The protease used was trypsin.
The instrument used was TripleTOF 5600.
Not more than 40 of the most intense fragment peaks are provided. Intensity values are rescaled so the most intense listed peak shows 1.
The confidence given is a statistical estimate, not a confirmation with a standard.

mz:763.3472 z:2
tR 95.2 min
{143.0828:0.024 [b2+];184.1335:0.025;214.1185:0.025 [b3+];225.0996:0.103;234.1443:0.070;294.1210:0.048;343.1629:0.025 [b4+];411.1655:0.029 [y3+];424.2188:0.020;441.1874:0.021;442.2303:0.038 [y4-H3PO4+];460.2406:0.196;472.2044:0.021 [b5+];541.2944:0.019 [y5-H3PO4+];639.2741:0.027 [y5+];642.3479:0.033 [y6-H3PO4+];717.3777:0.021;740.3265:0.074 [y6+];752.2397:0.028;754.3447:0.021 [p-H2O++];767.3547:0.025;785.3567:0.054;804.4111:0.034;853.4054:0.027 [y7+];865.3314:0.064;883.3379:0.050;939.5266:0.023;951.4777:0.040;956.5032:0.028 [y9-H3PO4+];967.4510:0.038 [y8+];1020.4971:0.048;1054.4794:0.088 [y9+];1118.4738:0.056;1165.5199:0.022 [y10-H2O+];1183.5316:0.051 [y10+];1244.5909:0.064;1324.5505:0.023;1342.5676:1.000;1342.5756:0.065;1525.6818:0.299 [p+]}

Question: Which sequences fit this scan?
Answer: AAAEESNLTVES[Phospho]PK, probable

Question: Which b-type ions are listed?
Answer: b2, b3, b4 and b5.